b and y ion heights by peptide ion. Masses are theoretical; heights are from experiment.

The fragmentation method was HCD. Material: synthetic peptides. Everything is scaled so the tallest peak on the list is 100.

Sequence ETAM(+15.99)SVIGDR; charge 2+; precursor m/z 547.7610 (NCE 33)
175.119|26 "y1";
231.098|5 "b2";
302.135|7 "b3";
347.167|61 "y3";
397.197|5 "y7 2+";
432.716|4 "y8 2+";
460.251|68 "y4";
559.320|29 "y5";
646.352|100 "y6";
793.387|21 "y7";
864.424|18 "y8";
965.472|5 "y9"

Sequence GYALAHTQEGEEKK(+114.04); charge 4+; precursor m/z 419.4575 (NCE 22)
221.092|50 "b2";
259.650|3 "y3 2+";
292.129|20 "b3";
324.172|3 "y4 2+";
352.682|11 "y5 2+";
389.251|8 "y2";
417.204|5 "y6 2+";
424.206|7 "y10 3+";
461.900|37 "y11 3+";
485.579|100 "y12 3+";
518.293|21 "y3";
531.757|4 "y8 2+";
600.286|8 "y9 2+";
635.805|83 "y10 2+";
647.336|19 "y4";
692.347|21 "y11 2+";
704.357|27 "y5";
833.400|8 "y6"

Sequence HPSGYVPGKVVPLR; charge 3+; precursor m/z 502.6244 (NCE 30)
175.119|15 "y1";
235.119|64 "b2";
356.247|11 "y6 2+";
379.172|4 "b4";
384.758|8 "y7 2+";
385.256|54 "y3";
433.285|100 "y8 2+";
482.819|4 "y9 2+";
484.324|59 "y4";
511.775|11 "b10 2+";
542.236|32 "b5";
561.309|3 "b11 2+";
583.393|83 "y5";
592.861|9 "y11 2+";
636.377|38 "y12 2+";
641.304|65 "b6";
684.904|90 "y13 2+";
711.488|9 "y6";
768.509|32 "y7";
795.378|11 "b8";
865.562|89 "y8";
964.630|4 "y9"

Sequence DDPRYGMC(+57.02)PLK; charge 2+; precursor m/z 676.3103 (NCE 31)
147.113|4 "y1";
357.250|4 "y3";
561.283|100 "y9 2+";
868.406|1 "y7";
995.371|3 "b8"

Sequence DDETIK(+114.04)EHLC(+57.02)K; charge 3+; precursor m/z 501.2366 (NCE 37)
147.113|29 "y1";
231.061|74 "b2";
279.147|4 "y4 2+";
307.143|100 "y2";
343.668|3 "y5 2+";
360.104|10 "b3";
420.228|44 "y3";
461.151|5 "b4";
464.737|34 "y6 2+";
521.279|20 "y7 2+";
557.286|56 "y4";
571.803|14 "y8 2+";
686.329|58 "y5";
928.467|71 "y6";
1041.551|11 "y7"